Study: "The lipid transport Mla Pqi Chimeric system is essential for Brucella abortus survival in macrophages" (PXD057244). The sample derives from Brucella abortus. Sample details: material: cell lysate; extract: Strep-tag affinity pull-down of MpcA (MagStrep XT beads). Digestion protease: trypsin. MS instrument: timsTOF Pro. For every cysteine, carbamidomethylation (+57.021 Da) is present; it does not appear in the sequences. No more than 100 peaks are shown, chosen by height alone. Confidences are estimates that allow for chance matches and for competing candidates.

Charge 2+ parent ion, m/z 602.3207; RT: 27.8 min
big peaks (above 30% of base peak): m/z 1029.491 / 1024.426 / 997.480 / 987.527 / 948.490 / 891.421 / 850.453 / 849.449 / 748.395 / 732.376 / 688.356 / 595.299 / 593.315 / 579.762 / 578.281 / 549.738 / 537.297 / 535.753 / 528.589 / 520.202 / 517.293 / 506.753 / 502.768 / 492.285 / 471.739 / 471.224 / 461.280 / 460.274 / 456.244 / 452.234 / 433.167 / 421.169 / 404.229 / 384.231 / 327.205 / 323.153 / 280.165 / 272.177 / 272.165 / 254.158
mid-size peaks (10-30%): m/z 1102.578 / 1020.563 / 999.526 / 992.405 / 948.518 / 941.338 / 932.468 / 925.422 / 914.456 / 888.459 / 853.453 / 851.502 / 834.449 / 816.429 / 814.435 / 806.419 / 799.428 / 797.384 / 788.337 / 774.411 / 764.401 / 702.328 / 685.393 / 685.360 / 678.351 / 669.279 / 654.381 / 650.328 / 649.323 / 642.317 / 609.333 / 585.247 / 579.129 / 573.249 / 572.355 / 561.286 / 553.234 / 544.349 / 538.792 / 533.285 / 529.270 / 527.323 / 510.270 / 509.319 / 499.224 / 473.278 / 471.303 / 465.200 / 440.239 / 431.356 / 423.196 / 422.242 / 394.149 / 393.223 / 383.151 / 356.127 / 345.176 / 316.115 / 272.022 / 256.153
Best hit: TGPVTVVYDPR [strong, 90%]
Mods: none; Chemical formula: C54H86N14O17; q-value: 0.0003; Protein match: PmbA (pmbA, Q579N4); Observed mass: 1202.627 Da; Order not fixed by the main ion series: G2-P3, Y8-D9, P10-R11
Ions assigned: y2 272.165, b5 456.244, b6-H2O 537.297, precursor-H2O 2+ 593.315, y5 649.323, b7 654.381, y6 748.395, b8-H2O 799.428, y7 849.449, y7 M+1 850.453, b9-H2O 914.456, b9 932.468, y8 948.518, y10 1102.578